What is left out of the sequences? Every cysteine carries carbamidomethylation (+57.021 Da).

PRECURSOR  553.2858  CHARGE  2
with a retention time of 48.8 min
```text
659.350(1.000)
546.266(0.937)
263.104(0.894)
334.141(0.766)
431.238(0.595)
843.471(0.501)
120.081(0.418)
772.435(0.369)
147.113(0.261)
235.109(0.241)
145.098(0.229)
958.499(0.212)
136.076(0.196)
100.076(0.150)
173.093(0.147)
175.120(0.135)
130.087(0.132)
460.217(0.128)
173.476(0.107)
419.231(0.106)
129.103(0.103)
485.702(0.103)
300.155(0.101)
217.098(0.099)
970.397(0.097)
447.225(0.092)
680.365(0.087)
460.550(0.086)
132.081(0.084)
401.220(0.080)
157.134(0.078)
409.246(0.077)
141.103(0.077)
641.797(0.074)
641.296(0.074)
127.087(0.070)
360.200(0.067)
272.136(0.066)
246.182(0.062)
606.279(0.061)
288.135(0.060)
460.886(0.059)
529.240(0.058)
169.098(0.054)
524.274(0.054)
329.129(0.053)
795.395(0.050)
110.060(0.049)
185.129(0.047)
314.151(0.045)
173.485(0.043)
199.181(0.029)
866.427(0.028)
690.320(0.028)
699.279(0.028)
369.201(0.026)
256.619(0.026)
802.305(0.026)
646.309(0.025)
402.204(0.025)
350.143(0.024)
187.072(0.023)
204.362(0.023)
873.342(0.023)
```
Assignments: 120.08 Imm-F | 157.13 internal AL-CO | 175.12 y1 | 185.13 internal AL | 187.07 internal DA | 235.11 a2 | 263.10 b2 | 272.14 y2-NH3 | 300.16 internal DAL | 334.14 b3 | 360.20 y3 | 419.23 a4 | 431.24 y4 | 447.23 b4 | 529.24 y5-NH3 | 546.27 y5 | 659.35 y6 | 772.44 y7 | 843.47 y8 | 958.50 y9
First choice: FDALIDAANR (99%)
Mods: none; Monoisotopic mass: 1104.5564 Da; Precursor mass error: +0.6 ppm; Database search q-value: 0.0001; Precursor neutral mass: 1104.557 Da; Order not fixed by the main ion series: A8-N9

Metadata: Sample: Nitratidesulfovibrio vulgaris str. Hildenborough. Conditions of this sample: strain: Hildenborough DSM 644; material: whole cell pellet; treatment: no sulfamethoxazole; dose: 0 µM; medium: hydrogen, acetate, sulfate; time: day 31, late stationary phase; extract: tryptic digest of crude extract. Digested with trypsin. The peptide ions were fragmented by HCD; the mass spectrometer was Orbitrap Fusion.